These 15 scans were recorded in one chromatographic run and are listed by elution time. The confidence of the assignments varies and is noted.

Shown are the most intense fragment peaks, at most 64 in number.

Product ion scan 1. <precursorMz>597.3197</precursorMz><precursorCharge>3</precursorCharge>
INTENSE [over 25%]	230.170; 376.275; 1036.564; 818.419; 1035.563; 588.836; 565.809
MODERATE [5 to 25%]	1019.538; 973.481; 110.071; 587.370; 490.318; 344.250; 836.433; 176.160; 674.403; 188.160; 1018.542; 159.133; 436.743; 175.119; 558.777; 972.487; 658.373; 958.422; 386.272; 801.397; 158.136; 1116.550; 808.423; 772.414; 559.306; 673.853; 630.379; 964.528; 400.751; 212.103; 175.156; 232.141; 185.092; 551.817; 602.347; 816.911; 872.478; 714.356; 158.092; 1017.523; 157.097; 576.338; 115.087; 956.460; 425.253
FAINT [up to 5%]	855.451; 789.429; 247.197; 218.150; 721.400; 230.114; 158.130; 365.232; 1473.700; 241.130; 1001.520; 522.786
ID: (tmt)-KRNEDEDSPNK(tmt) (65%) or K(tmt)RNEDEDSPNK(tmt) (25%)
These differ only in where the modification sits.
From protein: Large ribosomal subunit protein eL31 (RPL31, P62899)
Labelled peaks (first sequence):
ion	m/z
whole tag	230.170
y1	376.275
b5^2	436.743
y2	490.318
b7^2	558.777
y3	587.370
y4	674.403
y5	789.429
b5-17	855.451
b5	872.478
b6	1001.520
b7	1116.550

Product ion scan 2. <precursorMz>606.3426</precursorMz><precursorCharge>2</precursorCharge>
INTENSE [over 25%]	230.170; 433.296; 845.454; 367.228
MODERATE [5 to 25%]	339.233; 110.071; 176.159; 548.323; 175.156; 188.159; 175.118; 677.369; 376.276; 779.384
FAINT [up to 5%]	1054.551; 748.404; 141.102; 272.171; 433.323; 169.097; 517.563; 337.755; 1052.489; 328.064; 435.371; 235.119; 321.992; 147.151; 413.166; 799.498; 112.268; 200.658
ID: (tmt)-HPAEN(deam)GK(tmt) (99%)
Chemical formula: C47[13C]8H88N12[15N]2O16 | From protein: Beta-2-microglobulin (B2M, P61769)
Labelled peaks:
ion	m/z
imm. H	110.071
PA-28 internal	141.102
PA internal	169.097
whole tag	230.170
a1	339.233
b1	367.228
y1	376.276
PAEN(deam) internal	413.166
y2	433.296
y3	548.323
y4	677.369
y5	748.404
b5	779.384
y6	845.454

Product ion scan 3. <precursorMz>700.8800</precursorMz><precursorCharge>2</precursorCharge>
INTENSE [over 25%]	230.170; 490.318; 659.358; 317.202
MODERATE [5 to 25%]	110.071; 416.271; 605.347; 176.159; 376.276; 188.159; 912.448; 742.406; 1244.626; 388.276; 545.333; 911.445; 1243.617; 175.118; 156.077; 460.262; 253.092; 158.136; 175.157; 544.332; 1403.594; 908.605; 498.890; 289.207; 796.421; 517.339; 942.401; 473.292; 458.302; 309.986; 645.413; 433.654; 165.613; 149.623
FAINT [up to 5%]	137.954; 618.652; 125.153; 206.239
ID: (tmt)-SVQN(deam)HN(deam)NK(tmt) (99%)
Chemical formula: C53[13C]8H99N15[15N]2O20 | From protein: Clathrin heavy chain 1 (CLTC, Q00610)
Labelled peaks:
ion	m/z
imm. H	110.071
whole tag	230.170
N(deam)H internal	253.092
a1	289.207
b1	317.202
y1	376.276
a2	388.276
b2	416.271
y2-17	473.292
y2	490.318
b3	544.332
y3	605.347
b4	659.358
y4	742.406
b5	796.421
b6	911.445

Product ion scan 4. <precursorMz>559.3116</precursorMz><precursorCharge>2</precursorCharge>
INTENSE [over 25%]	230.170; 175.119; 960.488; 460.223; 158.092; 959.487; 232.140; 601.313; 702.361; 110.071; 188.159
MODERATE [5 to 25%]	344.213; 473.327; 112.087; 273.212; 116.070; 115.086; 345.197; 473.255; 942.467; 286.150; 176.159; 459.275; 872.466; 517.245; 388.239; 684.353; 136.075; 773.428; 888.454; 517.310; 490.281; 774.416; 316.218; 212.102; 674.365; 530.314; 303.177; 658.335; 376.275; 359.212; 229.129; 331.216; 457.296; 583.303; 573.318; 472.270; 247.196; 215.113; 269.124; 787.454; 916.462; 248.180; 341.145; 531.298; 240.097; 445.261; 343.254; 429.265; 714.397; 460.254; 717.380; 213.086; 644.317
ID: (tmt)-N(deam)QQTIGAR (75%) or (tmt)-NQ(deam)QTIGAR (15%) or (tmt)-NQQ(deam)TIGAR (10%)
These differ only in where the modification sits.
From protein: eIF5-mimic protein 2 (BZW1, Q7L1Q6)
Labelled peaks (first sequence):
ion	m/z
imm. R-17	112.087
y1-17	158.092
y1	175.119
y2-17	229.129
whole tag	230.170
y3-17	286.150
y3	303.177
b1	345.197
a2	445.261
b2	473.255
y5	517.310
a3	573.318
b3-18	583.303
b3	601.313
a4	674.365
b4-18	684.353
b4	702.361
y7	773.428
b6	872.466

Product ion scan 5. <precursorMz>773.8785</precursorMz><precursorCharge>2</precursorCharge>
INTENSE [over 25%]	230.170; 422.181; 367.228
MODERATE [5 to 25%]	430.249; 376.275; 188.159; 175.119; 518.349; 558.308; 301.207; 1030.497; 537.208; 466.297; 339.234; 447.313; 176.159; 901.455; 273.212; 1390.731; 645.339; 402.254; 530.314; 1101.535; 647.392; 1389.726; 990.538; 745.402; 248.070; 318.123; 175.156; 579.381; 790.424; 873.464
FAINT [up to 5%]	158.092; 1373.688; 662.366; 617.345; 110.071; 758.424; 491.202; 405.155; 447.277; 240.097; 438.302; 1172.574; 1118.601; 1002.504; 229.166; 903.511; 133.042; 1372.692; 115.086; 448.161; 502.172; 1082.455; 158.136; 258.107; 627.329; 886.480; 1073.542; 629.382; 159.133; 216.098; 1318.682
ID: (tmt)-HVLTGSADN(deam)SC(cam)R (99%)
Chemical formula: C59[13C]4H104N19[15N]O23S | From protein: Eukaryotic translation initiation factor 3 subunit I (EIF3I, Q13347)
Labelled peaks:
ion	m/z
imm. H	110.071
imm. C(cam)	133.042
y1-17	158.092
y1	175.119
GSA internal	216.098
whole tag	230.170
y2-17	318.123
a1	339.234
b1	367.228
y3-17	405.155
y3	422.181
a2	438.302
b2	466.297
y4	537.208
b3	579.381

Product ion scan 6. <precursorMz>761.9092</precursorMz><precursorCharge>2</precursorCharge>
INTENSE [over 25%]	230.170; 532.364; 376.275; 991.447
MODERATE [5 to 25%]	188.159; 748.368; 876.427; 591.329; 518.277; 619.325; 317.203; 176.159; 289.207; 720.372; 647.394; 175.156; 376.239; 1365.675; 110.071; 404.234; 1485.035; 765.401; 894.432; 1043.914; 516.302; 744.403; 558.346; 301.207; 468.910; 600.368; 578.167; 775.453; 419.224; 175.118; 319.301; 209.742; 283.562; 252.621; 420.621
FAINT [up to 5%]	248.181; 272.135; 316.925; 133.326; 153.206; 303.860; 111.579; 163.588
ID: (tmt)-SSNTEQN(deam)GVK(tmt) (99%)
Chemical formula: C57[13C]8H109N15[15N]2O24 | From protein: Tudor domain-containing protein 3 (TDRD3, Q9H7E2)
Labelled peaks:
ion	m/z
whole tag	230.170
a1	289.207
b1	317.203
a2	376.239
y1	376.275
b2	404.234
b3	518.277
y3	532.364
a4	591.329
b4	619.325
y4	647.394
a5	720.372
b5	748.368
y5	775.453
b6	876.427
b7	991.447

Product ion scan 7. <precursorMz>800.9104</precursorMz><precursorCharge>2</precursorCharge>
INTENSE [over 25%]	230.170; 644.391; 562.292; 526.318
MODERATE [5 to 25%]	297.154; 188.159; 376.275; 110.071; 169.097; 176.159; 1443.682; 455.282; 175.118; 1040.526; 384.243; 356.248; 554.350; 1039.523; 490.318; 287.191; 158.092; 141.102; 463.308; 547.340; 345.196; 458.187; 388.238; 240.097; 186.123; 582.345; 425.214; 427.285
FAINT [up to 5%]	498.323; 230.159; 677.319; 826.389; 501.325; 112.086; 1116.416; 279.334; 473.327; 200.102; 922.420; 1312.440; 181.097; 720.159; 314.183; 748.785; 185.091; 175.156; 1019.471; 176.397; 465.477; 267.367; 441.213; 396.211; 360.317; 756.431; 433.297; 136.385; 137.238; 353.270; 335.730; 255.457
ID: (tmt)-PGPTPSGTN(deam)VGSSGR (80%) or something unlisted (20%)
Labelled peaks:
ion	m/z
imm. R-17	112.086
y1-17	158.092
y1	175.118
whole tag	230.170
a2	356.248
b2	384.243
a4	554.350
y6	562.292
b4	582.345
y7	677.319
y10	922.420
y11	1019.471
b9	1039.523
b9 M+1	1040.526

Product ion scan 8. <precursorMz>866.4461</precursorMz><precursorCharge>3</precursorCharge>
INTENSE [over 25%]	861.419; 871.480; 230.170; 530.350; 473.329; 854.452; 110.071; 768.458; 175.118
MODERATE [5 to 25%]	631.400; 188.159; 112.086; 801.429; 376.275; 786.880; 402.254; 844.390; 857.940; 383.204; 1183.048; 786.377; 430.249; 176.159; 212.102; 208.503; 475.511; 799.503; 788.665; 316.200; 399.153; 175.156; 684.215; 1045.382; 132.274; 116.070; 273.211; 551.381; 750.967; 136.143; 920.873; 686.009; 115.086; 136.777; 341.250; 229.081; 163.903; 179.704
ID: (tmt)-AEGTVNEGRPESDAADHTGPK(tmt) selected as M+1 (90%)
Chemical formula: C102[13C]8H176N30[15N]2O40 | From protein: Mitochondrial assembly of ribosomal large subunit protein 1 (MALSU1, Q96EH3)
Labelled peaks:
ion	m/z
imm. H	110.071
imm. R-17	112.086
whole tag	230.170
a1	273.211
y4^2	316.200
y1	376.275
RPE internal	383.204
a2	402.254
b2	430.249
y2	473.329
y3	530.350
y4	631.400
y5	768.458
b13^2	786.377
b13^2 M+1	786.880
b6	801.429

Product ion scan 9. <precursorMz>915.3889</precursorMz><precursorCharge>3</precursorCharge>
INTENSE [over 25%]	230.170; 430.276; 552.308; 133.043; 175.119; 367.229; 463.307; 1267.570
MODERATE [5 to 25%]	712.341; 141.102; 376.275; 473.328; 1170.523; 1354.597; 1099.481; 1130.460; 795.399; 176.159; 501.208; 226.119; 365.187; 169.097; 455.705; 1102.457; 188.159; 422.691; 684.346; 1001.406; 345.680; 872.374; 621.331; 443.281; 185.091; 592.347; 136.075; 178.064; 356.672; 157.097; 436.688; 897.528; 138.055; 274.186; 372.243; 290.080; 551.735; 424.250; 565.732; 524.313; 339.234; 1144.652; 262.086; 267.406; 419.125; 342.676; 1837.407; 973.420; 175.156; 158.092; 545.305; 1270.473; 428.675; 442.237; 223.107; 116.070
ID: (tmt)-HGQC(cam)C(cam)EEC(cam)VSPAGSC(cam)SYDGVVR selected as M+1 (99%)
Chemical formula: C106[13C]4H172N33[15N]O40S4 | From protein: Extracellular matrix organizing protein FRAS1 (FRAS1, Q86XX4)
Labelled peaks:
ion	m/z
imm. C(cam)	133.043
imm. Y	136.075
PA-28 internal	141.102
GV internal	157.097
y1-17	158.092
PA internal	169.097
y1	175.119
SP internal	185.091
PAG internal	226.119
whole tag	230.170
C(cam)E-28 internal	262.086
y2	274.186
C(cam)E internal	290.080
a1	339.234
y6-18^2	345.680
b4^2	356.672
b1	367.229
C(cam)EE internal	419.125
b2	424.250
y4	430.276
b5^2	436.688
b6^2	501.208
a3	524.313
y5	545.305
b3	552.308
b7^2	565.732
a4	684.346
b4	712.341
y7	795.399
b5	872.374
a6	973.420
b6	1001.406
y10	1099.481
a7	1102.457
b7	1130.460
y11	1170.523
y12	1267.570
y13	1354.597

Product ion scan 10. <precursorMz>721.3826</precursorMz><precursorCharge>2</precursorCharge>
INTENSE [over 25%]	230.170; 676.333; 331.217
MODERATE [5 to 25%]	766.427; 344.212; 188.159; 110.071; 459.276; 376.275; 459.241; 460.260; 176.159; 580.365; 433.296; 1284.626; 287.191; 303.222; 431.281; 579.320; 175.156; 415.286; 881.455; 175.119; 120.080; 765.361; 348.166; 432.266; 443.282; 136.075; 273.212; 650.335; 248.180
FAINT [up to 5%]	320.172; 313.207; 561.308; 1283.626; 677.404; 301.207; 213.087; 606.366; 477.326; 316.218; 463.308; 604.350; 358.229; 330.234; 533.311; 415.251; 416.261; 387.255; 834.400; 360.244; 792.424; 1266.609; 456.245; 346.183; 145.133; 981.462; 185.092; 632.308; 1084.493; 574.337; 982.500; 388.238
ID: (tmt)-GTFDN(deam)AETK(tmt) (90%)
Chemical formula: C57[13C]8H102N12[15N]2O22 | From protein: Cytoplasmic dynein 1 heavy chain 1 (DYNC1H1, Q14204)
Labelled peaks:
ion	m/z
imm. F	120.080
whole tag	230.170
b1	287.191
a2	360.244
y1	376.275
b2	388.238
y2	477.326
y3	606.366
b4	650.335
y4	677.404
b5	765.361
y5	792.424

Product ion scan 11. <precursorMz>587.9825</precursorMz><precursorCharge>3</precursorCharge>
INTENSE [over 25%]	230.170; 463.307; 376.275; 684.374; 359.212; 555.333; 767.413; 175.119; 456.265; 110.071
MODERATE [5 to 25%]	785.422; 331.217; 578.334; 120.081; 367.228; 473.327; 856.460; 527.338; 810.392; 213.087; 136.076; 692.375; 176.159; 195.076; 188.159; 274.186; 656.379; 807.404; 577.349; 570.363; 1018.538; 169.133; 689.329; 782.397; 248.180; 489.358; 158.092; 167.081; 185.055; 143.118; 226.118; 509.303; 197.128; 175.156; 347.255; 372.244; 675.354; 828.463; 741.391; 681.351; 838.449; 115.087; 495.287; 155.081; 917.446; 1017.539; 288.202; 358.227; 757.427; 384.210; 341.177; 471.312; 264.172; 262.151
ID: (tmt)-EPVETAVDNN(deam)SK(tmt) (85%) or (tmt)-EPVETAVDN(deam)NSK(tmt) (10%)
These differ only in where the modification sits.
Chemical formula: C69[13C]8H126N16[15N]2O28 | From protein: Anamorsin (CIAPIN1, Q6FI81)
Labelled peaks (first sequence):
ion	m/z
PV-28 internal	169.133
PV internal	197.128
whole tag	230.170
a1	331.217
b1	359.212
y1	376.275
b2	456.265
y2	463.307
a3	527.338
b3	555.333
y3	578.334
a4	656.379
y4-17	675.354
b4	684.374
y4	692.375
a5	757.427
b5-18	767.413
b5	785.422
y5	807.404
a6	828.463
b6-18	838.449
b6	856.460

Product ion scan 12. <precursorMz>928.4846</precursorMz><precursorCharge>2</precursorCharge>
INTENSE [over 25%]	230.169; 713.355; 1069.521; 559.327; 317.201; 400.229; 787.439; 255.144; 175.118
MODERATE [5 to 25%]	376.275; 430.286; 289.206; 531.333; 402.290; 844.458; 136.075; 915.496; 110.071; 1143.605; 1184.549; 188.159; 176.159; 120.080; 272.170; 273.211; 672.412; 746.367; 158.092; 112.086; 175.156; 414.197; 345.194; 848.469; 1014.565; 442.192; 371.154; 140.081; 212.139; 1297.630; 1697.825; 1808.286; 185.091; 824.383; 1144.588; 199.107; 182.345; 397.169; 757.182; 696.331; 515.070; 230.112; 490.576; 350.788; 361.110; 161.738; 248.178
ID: (tmt)-SLELN(deam)GAVEPSEGAPR (99%)
Chemical formula: C76[13C]4H131N20[15N]O29 | From protein: Striatin-4 (STRN4, Q9NRL3)
Labelled peaks:
ion	m/z
imm. R-17	112.086
y1-17	158.092
y1	175.118
PS internal	185.091
whole tag	230.169
y2-17	255.144
y2	272.170
a1	289.206
b1	317.201
PSEG internal	371.154
y4	400.229
a2	402.290
b2	430.286
PSEGA internal	442.192
a3	531.333
b3	559.327
b4	672.412
y7-17	696.331
y7	713.355
b5	787.439
y8-18	824.383
b6	844.458
b7	915.496
b8	1014.565
y11	1069.521
b9	1143.605
y12	1184.549
y13	1297.630

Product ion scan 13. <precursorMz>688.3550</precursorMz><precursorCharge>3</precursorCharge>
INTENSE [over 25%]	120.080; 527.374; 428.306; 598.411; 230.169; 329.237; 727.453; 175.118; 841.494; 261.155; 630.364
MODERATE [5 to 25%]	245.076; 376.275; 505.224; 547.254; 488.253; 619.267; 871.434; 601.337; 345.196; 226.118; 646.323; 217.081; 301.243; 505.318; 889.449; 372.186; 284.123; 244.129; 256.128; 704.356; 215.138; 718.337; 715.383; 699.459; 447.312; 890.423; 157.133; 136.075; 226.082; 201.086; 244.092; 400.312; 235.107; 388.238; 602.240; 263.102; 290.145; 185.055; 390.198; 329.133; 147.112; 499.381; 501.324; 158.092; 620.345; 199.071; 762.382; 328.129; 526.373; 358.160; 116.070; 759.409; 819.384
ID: (tmt)-EELNSSVAIADTALEDR selected as M+1 (90%)
Chemical formula: C83[13C]4H145N22[15N]O34 | From protein: S1 RNA-binding domain-containing protein 1 (SRBD1, Q8N5C6)
Labelled peaks:
ion	m/z
y1-17	158.092
y1	175.118
whole tag	230.169
y2	290.145
b2	488.253
b3	601.337
y6	704.356
b4	715.383
y7	819.384
b6-18	871.434
b6	889.449
y8	890.423

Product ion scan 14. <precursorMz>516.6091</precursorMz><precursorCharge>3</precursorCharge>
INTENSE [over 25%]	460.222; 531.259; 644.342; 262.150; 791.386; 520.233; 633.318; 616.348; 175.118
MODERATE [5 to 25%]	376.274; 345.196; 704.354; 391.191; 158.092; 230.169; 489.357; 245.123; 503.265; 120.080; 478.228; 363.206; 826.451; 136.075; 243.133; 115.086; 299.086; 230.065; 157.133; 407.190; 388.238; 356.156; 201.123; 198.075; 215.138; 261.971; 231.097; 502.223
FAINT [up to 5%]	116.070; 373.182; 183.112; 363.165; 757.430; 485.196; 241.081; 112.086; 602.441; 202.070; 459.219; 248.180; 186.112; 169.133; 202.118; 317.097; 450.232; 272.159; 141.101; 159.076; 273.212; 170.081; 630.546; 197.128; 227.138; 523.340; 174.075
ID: (tmt)-DN(deam)ALLSAIEESR (99%)
Chemical formula: C62[13C]4H111N16[15N]O25 | From protein: Nuclear pore complex protein Nup93 (NUP93, Q8N1F7)
Labelled peaks:
ion	m/z
imm. R-17	112.086
y1-17	158.092
SA internal	159.076
y1	175.118
LS-18 internal	183.112
LS internal	201.123
IE-28 internal	215.138
whole tag	230.169
IE internal	243.133
y2-17	245.123
y2	262.150
LSA internal	272.159
b1	345.196
y3-18	373.182
y3	391.191
b2	460.222
y4-18	502.223
a3	503.265
y4	520.233
b3	531.259
a4	616.348
y5	633.318
b4	644.342
y6	704.354
b5	757.430
y7	791.386
b6-18	826.451

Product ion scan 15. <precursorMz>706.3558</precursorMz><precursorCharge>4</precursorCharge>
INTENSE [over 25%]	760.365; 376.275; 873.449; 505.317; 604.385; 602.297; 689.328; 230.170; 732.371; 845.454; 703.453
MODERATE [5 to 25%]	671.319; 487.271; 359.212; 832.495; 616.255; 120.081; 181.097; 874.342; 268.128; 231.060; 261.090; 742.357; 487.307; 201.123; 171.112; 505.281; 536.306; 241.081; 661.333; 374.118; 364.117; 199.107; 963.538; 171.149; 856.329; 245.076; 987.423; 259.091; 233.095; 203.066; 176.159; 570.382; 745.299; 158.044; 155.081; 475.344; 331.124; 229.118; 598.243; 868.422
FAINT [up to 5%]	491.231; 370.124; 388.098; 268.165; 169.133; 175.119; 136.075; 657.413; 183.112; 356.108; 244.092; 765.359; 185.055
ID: (tmt)-EQN(deam)SALPTSSQDEELMEVVEK(tmt) (98%)
Chemical formula: C113[13C]8H198N26[15N]2O46S | From protein: Serine/arginine repetitive matrix protein 2 (SRRM2, Q9UQ35)
Labelled peaks:
ion	m/z
PT-28 internal	171.112
PT-18 internal	181.097
N(deam)S-18 internal	185.055
PT internal	199.107
EV-28 internal	201.123
N(deam)S internal	203.066
EV internal	229.118
whole tag	230.170
ME-28 internal	233.095
EE-18 internal	241.081
QN(deam) internal	244.092
DE internal	245.076
EE internal	259.091
ME internal	261.090
QN(deam)S internal	331.124
DEE-18 internal	356.108
b1	359.212
DEE internal	374.118
y1	376.275
b2	487.271
y2-18	487.307
y2	505.317
b3	602.297
y3	604.385
PTSSQD internal	616.255
a4	661.333
b4-18	671.319
b4	689.328
y4	703.453
a5	732.371
b5-18	742.357
b5	760.365
y5	832.495
a6	845.454
b6	873.449
y6	963.538

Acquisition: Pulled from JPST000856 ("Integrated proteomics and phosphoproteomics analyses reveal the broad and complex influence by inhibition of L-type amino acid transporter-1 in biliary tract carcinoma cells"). In terms of species, the sample is from Homo sapiens. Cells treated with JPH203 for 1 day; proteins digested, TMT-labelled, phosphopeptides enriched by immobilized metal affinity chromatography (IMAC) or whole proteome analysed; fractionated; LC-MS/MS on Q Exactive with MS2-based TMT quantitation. Experimental condition: strain: KKU-100; material: biliary tract cancer cells; extract: whole proteome. The proteins were cleaved with trypsin. Tandem mass spectra were obtained on Q Exactive.